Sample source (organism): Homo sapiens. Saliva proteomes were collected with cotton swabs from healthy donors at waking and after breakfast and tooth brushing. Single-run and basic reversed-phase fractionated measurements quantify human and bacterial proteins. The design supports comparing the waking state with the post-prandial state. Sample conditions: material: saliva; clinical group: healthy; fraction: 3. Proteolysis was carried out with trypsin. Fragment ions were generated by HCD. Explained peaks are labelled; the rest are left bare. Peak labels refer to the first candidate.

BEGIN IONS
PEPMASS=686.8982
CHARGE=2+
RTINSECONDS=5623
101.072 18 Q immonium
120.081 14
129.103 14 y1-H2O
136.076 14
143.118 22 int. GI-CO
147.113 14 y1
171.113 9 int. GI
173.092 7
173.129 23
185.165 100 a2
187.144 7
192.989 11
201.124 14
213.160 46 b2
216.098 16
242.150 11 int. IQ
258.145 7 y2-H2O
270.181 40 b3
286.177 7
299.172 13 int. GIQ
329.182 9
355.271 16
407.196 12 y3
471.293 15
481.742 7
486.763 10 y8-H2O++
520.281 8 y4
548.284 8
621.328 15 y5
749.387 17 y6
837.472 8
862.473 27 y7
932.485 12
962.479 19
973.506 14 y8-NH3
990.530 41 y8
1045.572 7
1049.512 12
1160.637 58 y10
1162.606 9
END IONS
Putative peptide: LVGIQIQTLMQ[+0.9840]K (very high)
PTMs: deamidation on Q11 | Elemental formula: C61H109N15O18S | Explained intensity: 68% | Bond coverage: 9 of 11 | From protein: Transcobalamin-1 (TCN1, P20061) | Precursor neutral mass: 1371.782 Da